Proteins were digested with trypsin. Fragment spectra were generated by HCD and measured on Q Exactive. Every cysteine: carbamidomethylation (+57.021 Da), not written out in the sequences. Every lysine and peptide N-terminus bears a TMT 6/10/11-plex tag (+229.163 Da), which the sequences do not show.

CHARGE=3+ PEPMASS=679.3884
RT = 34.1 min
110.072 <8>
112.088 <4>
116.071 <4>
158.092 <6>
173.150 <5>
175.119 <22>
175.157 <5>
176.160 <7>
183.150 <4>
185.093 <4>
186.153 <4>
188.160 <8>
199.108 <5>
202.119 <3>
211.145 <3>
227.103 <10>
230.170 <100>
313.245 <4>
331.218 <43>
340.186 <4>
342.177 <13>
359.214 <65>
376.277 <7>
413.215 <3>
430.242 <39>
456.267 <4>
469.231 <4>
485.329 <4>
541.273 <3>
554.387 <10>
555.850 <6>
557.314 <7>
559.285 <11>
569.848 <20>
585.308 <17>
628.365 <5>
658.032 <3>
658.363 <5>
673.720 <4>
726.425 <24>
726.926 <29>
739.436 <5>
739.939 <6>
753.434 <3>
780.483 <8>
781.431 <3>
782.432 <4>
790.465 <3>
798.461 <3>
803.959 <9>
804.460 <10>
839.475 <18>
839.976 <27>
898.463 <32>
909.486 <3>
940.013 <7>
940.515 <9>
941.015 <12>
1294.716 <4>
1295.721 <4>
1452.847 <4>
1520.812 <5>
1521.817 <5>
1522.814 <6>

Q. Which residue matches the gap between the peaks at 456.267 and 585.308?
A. The spacing of 129.041 matches glutamate (E), whose residue mass is 129.043.

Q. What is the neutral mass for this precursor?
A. Computed: 2035.143 Da. Method: (m/z − 1.00728) × 3.

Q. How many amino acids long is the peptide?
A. It contains 14 residues.

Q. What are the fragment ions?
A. {"y1": 175.119, "y4": 430.242, "y5": 559.285, "y8": 898.463, "y9(2+)": 628.365, "y11(2+)": 726.425, "b1": 359.214, "b2": 456.267, "b3": 585.308, "b5": 781.431, "b6(2+)": 569.848, "b9(2+)": 739.436, "b10(2+)": 803.959, "b11(2+)": 839.475, "y1-17": 158.092, "y3-17": 342.177, "y4-17": 413.215, "y5-18": 541.273, "y12-17(2+)": 782.432, "a1": 331.218, "a3": 557.314, "a5": 753.434, "int. PL-28": 183.150, "int. PS": 185.093, "int. PE-28": 199.108, "int. PL": 211.145, "int. PE": 227.103, "int. PLE": 340.186, "int. PLEE": 469.231, "int. PVK": 554.387, "int. PEPVK": 780.483, "immonium R-17": 112.088, "cleaved tag": 230.170, "y11(2+)+i": 726.926, "b9(2+)+i": 739.939, "b10(2+)+i": 804.460, "b11(2+)+i": 839.976}

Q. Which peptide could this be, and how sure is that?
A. EPEPVKPLEEAPSR (99%)